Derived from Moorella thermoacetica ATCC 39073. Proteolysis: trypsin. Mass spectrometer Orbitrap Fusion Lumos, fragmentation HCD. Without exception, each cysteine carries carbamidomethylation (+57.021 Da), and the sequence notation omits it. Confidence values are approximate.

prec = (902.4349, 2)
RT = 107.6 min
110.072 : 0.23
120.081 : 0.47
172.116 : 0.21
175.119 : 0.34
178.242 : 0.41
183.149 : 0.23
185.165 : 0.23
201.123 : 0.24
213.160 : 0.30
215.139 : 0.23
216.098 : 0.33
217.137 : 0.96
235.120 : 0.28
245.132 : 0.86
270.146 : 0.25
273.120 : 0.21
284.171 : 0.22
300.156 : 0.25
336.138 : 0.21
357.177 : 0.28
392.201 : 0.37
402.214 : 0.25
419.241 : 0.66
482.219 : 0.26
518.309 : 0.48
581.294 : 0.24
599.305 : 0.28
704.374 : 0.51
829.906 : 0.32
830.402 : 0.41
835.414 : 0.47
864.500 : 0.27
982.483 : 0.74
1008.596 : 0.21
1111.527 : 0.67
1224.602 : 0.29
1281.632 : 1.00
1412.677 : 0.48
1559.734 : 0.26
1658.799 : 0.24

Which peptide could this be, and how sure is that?
MLFMGLEFMGEVPFR [99%]

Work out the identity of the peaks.
175.119 → y1 +R
419.241 → y3 +PF
518.309 → y4 +V
704.374 → y6 +GE
835.414 → y7 +M
982.483 → y8 +F
1111.527 → y9 +E
1224.602 → y10 +L
1281.632 → y11 +G
1412.677 → y12 +M
1559.734 → y13 +F
245.132 → b2 +ML
392.201 → b3 +F
402.214 → y3-NH3
217.137 → a2
300.156 → int GLE
336.138 → int FMG
120.081 → imm F

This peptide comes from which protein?
Valine--tRNA ligase (valS, Q2RL27), residues 496 to 510 (not unique: other genes encoding it, 1).